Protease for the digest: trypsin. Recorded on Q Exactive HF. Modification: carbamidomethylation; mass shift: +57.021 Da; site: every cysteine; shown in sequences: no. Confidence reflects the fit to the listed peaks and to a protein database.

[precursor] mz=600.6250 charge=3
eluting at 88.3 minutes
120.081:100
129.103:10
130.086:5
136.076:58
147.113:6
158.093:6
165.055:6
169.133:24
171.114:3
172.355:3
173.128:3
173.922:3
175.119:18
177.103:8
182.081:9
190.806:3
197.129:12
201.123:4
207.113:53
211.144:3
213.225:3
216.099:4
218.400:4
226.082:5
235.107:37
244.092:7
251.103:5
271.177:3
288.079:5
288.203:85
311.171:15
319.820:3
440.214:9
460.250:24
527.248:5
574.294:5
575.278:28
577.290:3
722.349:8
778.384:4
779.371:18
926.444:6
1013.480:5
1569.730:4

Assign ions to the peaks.
immonium F (120.081), y2 (288.203), immonium Y (136.076), a2 (207.113), b2 (235.107), y5 (575.278), int(PV-CO) (169.133), y4 (460.250), y1 (175.119), y7 (779.371), int(PVN) (311.171), int(PV) (197.129), int(PVNE) (440.214), y6 (722.349), int(NE) (244.092), y1-NH3 (158.093), y8 (926.444), y9 (1013.480), int(PVNES) (527.248), int(NE-H2O) (226.082), int(NE-CO) (216.099), y2-NH3 (271.177), int(LP) (211.144)

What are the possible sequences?
AYLPVNESFGFN[Deamidated]GDLR
P(correct): 98%
Alternatives: none found